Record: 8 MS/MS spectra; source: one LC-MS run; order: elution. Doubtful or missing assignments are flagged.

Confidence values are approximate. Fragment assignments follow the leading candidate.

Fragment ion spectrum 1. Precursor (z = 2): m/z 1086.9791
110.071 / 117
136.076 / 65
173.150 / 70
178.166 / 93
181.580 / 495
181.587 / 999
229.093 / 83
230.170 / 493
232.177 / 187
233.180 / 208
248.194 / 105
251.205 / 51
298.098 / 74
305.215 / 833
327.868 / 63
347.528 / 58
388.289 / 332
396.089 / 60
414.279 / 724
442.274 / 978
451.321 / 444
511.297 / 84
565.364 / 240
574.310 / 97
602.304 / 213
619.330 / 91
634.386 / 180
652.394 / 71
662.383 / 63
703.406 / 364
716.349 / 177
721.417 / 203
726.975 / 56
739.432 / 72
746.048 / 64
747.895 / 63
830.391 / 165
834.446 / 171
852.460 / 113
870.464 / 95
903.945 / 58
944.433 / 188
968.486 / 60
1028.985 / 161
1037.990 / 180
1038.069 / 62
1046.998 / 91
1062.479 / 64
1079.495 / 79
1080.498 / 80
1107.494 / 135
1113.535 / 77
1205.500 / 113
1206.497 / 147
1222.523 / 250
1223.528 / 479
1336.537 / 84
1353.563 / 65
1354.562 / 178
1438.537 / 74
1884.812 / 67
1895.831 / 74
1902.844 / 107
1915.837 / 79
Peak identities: 451.321: y1, 565.364: y2, 652.394: y3, 442.274: b1, 602.304: b2, 716.349: b3, 830.391: b4, 944.433: b5, 1107.494: b6, 1222.523: b7, 1353.563: b8, 634.386: y3-H2O, 721.417: y4-H3PO4, 852.460: y5-H3PO4, 1205.500: b7-NH3, 1336.537: b8-NH3, 414.279: a1, 574.310: a2, 1079.495: a6, 110.071: immonium H, 136.076: immonium Y, 305.215: whole tag, 1080.498: a6 isotope, 1206.497: b7-NH3 isotope, 1223.528: b7 isotope, 1354.562: b8 isotope
Proposed sequence: (+304.21)-HC(+57.02)NNNYDMS(+79.97)SNK(+304.21) at M+1 [more likely than not, 70%]; or (+304.21)-HC(+57.02)NNNYDMSS(+79.97)NK(+304.21) at M+1 [less likely, 25%]

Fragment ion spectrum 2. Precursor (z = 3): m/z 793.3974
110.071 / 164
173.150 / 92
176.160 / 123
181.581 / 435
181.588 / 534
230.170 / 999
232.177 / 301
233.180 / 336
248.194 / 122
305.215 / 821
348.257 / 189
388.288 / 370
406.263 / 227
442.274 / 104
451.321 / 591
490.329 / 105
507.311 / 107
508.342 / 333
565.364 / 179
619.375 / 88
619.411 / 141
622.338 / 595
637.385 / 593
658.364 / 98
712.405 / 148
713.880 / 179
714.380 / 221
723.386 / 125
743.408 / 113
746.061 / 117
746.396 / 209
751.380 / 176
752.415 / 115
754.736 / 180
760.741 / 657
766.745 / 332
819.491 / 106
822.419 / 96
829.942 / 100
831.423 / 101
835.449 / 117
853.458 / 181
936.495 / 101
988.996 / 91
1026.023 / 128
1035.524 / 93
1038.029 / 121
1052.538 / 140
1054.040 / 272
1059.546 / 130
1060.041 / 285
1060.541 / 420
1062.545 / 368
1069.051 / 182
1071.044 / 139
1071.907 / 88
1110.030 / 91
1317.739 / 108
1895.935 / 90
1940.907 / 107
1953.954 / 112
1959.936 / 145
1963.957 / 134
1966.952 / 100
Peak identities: 451.321: y1, 508.342: y2, 637.385: y3, 752.415: y4, 853.458: y5, 406.263: b1, 507.311: b2, 622.338: b3, 751.380: b4, 490.329: y2-H2O, 619.375: y3-H2O, 835.449: y5-H2O, 936.495: y6-H3PO4, 713.880: b7-H3PO4++, 723.386: a4, 305.215: whole tag, 714.380: b7-H3PO4++ isotope
Proposed sequence: (+304.21)-TTDEC(+57.02)K(+304.21)T(+79.97)TDEGK(+304.21) at M+1 [almost certain, 98%]
Explained intensity: 33%

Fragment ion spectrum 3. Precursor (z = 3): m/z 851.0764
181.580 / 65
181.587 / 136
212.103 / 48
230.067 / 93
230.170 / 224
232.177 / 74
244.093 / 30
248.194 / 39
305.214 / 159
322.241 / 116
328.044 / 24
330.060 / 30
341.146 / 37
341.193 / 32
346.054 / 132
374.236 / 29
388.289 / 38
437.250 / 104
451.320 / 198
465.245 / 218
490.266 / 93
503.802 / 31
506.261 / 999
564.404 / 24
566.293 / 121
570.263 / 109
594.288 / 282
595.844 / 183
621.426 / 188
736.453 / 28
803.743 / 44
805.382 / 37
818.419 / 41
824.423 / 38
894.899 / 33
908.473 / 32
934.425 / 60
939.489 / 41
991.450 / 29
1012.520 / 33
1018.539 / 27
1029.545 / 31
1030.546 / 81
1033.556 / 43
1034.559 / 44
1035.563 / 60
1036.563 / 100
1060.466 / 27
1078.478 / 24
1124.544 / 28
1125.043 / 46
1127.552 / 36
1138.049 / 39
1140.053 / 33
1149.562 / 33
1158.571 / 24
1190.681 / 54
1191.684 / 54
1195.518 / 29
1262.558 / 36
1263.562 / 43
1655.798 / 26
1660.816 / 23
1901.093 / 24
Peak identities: 451.320: y1, 564.404: y2, 621.426: y3, 736.453: y4, 503.802: y6++, 1190.681: y8, 595.844: y8++, 465.245: b1, 594.288: b2, 805.382: b4, 934.425: b5, 991.450: b6, 1078.478: b7, 1060.466: b7-H2O, 1262.558: b9-H3PO4, 437.250: a1, 566.293: a2, 341.146: int EPN, 341.193: int PSR, 570.263: int PSRND, 305.214: whole tag, 1191.684: y8 isotope, 1263.562: b9-H3PO4 isotope
Proposed sequence: (+304.21)-C(+57.02)EPNEGSTT(+79.97)PSRNDGIK(+304.21) at M+1 [more likely than not, 80%]; or (+304.21)-C(+57.02)EPNEGST(+79.97)TPSRNDGIK(+304.21) at M+1 [less likely, 15%]; or (+304.21)-C(+57.02)EPNEGS(+79.97)TTPSRNDGIK(+304.21) at M+1 [less likely, 5%]

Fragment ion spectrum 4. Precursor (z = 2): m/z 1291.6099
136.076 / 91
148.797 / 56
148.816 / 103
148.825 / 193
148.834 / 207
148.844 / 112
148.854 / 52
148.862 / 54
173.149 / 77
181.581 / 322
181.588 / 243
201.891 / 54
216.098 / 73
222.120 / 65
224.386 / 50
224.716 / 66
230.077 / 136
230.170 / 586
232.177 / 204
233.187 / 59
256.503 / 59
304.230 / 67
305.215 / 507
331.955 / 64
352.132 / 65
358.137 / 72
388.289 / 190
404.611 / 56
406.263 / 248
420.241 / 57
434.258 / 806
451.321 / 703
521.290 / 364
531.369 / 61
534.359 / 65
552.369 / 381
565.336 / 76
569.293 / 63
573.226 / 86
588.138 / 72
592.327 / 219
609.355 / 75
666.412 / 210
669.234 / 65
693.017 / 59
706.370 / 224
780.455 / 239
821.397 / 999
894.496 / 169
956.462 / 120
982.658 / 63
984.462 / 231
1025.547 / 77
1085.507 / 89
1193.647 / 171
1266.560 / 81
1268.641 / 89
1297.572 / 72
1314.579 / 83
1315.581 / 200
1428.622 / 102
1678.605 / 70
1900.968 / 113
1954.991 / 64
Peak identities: 451.321: y1, 552.369: y2, 666.412: y3, 780.455: y4, 894.496: y5, 1025.547: y6, 434.258: b1, 521.290: b2, 592.327: b3, 706.370: b4, 821.397: b5, 984.462: b6, 1085.507: b7, 1314.579: b9, 1428.622: b10, 534.359: y2-H2O, 406.263: a1, 956.462: a6, 216.098: int TN, 230.077: int ND, 358.137: int DNQ, 136.076: immonium Y, 305.215: whole tag, 1315.581: b9 isotope
Proposed sequence: (+304.21)-ESANDYTNDNQMNNNTK(+304.21) at M+1 [highly likely, 95%]
Explained intensity: 60%

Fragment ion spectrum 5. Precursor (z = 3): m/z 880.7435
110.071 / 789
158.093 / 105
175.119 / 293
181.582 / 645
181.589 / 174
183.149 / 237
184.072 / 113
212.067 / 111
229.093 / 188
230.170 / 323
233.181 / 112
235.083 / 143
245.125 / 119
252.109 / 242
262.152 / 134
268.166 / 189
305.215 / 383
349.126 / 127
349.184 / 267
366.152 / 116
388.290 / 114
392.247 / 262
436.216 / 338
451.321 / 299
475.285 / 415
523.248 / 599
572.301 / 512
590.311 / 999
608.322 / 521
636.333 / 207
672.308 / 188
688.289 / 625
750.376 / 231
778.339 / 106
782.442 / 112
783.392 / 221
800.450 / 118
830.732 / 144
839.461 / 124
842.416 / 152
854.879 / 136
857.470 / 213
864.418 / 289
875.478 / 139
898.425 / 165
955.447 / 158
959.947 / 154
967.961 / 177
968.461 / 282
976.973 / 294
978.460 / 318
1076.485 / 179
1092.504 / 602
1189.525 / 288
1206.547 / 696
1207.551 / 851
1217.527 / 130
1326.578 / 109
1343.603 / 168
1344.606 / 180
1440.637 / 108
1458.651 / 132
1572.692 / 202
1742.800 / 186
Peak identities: 175.119: y1, 262.152: y2, 349.184: y3, 436.216: y4, 523.248: y5, 636.333: y6, 750.376: y7, 864.418: y8, 978.460: y9, 1092.504: y10, 1206.547: y11, 1343.603: y12, 672.308: y12++, 392.247: b1, 688.289: b3, 898.425: b5, 955.447: b6, 158.093: y1-NH3, 245.125: y2-NH3, 1326.578: y12-NH3, 967.961: y18-NH3++, 475.285: b2-H3PO4, 590.311: b3-H3PO4, 800.450: b5-H3PO4, 857.470: b6-H3PO4, 229.093: int NN, 252.109: int NH, 268.166: int PIG, 366.152: int NNH, 110.071: immonium H, 305.215: whole tag, 968.461: y18-NH3++ isotope, 1207.551: y11 isotope, 1344.606: y12 isotope
Proposed sequence: (+304.21)-ST(+79.97)DPIGINNHNNNNNLSSSSR at M+1 [about even, 45%]; or (+304.21)-ST(+79.97)DPIGINN(+0.98)HNNNNNLSSSSR [less likely, 30%]; or (+304.21)-ST(+79.97)DPIGIN(+0.98)NHNNNNNLSSSSR [less likely, 20%]

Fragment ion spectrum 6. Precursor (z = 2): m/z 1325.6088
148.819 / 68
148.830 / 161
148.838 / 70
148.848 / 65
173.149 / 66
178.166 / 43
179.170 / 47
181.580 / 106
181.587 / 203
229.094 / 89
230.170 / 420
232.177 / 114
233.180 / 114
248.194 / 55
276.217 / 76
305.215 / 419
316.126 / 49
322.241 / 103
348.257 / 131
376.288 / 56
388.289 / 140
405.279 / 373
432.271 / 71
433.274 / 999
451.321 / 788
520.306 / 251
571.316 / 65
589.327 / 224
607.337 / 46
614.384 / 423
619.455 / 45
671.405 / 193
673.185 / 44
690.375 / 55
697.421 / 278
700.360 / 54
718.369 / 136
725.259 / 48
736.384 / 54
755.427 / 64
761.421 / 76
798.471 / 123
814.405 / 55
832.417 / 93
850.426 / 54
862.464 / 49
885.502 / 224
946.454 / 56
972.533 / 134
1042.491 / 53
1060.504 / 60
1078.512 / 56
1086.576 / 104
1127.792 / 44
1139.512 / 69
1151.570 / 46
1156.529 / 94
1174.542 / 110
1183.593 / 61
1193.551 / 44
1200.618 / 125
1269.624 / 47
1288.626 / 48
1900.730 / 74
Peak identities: 451.321: y1, 614.384: y2, 761.421: y3, 862.464: y4, 433.274: b1, 520.306: b2, 607.337: b3, 736.384: b4, 850.426: b5, 1078.512: b7, 697.421: y3-CH4SO, 798.471: y4-CH4SO, 589.327: b3-H2O, 718.369: b4-H2O, 832.417: b5-H2O, 946.454: b6-H2O, 1060.504: b7-H2O, 1174.542: b8-H2O, 405.279: a1, 229.094: int NN, 316.126: int NNS, 305.215: whole tag
Proposed sequence: (+304.21)-QSSENNNNINNSS(+79.97)TM(+15.99)YK(+304.21) at M+1 [about even, 55%]; or (+304.21)-QSSENNNNINNS(+79.97)STM(+15.99)YK(+304.21) at M+1 [about even, 40%]

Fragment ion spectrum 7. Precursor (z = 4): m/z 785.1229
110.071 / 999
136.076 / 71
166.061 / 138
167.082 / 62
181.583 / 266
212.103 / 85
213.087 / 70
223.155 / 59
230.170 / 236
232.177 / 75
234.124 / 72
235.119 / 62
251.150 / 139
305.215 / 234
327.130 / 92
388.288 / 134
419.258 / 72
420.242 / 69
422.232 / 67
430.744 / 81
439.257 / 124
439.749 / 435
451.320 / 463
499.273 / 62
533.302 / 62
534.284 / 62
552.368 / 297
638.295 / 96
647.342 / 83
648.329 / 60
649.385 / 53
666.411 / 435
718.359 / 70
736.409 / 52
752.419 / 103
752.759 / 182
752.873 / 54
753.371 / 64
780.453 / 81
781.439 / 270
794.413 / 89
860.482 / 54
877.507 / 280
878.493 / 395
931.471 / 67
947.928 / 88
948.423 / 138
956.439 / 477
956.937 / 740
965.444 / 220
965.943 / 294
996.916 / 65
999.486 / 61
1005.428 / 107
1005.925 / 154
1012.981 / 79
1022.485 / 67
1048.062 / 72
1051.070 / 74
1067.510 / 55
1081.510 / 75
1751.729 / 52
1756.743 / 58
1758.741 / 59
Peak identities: 451.320: y1, 552.368: y2, 666.411: y3, 781.439: y4, 878.493: y5, 439.749: y5++, 1022.485: y14++, 419.258: b1, 533.302: b2, 647.342: b3, 794.413: b4, 931.471: b5, 718.359: b9++, 1005.428: b13++, 649.385: y3-NH3, 860.482: y5-H2O, 430.744: y5-H2O++, 499.273: y6-H2O++, 752.873: b10-H3PO4++, 956.439: b13-H3PO4++, 996.916: b13-NH3++, 1012.981: b14-H3PO4++, 1081.510: b15-H3PO4++, 213.087: int PN(+0.98), 223.155: int IH-CO, 235.119: int HP, 251.150: int IH, 327.130: int PN(+0.98)N, 110.071: immonium H, 136.076: immonium Y, 305.215: whole tag, 753.371: b10-H3PO4++ isotope, 956.937: b13-H3PO4++ isotope, 1005.925: b13++ isotope
Proposed sequence: (+304.21)-NNNFHYARNS(+79.97)YEDIHPN(+0.98)NTK(+304.21) [highly likely, 90%]
Explained intensity: 66%

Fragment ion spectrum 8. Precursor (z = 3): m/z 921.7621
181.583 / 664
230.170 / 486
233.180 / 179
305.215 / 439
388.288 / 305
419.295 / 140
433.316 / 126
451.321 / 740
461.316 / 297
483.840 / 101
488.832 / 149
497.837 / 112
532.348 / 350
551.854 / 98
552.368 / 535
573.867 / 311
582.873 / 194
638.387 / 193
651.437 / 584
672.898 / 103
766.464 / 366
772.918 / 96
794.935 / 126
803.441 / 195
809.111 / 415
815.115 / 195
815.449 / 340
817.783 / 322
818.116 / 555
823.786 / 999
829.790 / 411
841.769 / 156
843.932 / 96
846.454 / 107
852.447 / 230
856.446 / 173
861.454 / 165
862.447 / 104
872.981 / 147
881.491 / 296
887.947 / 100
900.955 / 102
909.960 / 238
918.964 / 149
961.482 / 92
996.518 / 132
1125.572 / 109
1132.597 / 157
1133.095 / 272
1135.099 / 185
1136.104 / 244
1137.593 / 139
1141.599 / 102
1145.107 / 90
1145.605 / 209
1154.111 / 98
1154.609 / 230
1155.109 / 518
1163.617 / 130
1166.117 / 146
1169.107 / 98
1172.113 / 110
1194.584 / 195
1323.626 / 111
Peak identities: 451.321: y1, 552.368: y2, 651.437: y3, 766.464: y4, 881.491: y5, 996.518: y6, 461.316: b1, 497.837: b3++, 1194.584: y8-H3PO4, 1323.626: y9-H3PO4, 488.832: b3-H2O++, 532.348: b4-H3PO4++, 433.316: a1, 305.215: whole tag
Proposed sequence: (+304.21)-RK(+304.21)TS(+79.97)T(+79.97)ES(+79.97)EDDDVTK(+304.21) [more likely than not, 80%]; or (+304.21)-RK(+304.21)T(+79.97)ST(+79.97)ES(+79.97)EDDDVTK(+304.21) [less likely, 10%]

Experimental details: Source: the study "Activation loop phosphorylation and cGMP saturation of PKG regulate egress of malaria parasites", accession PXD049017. The biological source of the sample is Plasmodium falciparum 3D7. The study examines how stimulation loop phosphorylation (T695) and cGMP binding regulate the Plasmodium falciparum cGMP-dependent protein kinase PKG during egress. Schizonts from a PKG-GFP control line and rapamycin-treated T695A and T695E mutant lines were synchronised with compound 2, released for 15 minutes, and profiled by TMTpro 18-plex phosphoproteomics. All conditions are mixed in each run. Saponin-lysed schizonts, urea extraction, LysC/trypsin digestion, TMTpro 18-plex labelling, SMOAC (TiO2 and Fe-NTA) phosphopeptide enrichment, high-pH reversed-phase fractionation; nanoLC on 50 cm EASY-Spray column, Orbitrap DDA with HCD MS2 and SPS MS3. Recorded for this sample: strain: 3D7; material: schizonts; treatment: compound 2 for 2 h then washout for 15 min; extract: phosphopeptides (SMOAC TiO2 and Fe-NTA), high pH reversed-phase fraction; tmt mix: PKG-GFP control, pkg T695A and pkg T695E lines (rapamycin treated), 3 biological x 2 technical replicates; fraction: 4. Digestion of the proteins employed trypsin. Fragmentation was carried out by HCD, with Orbitrap Eclipse as the instrument.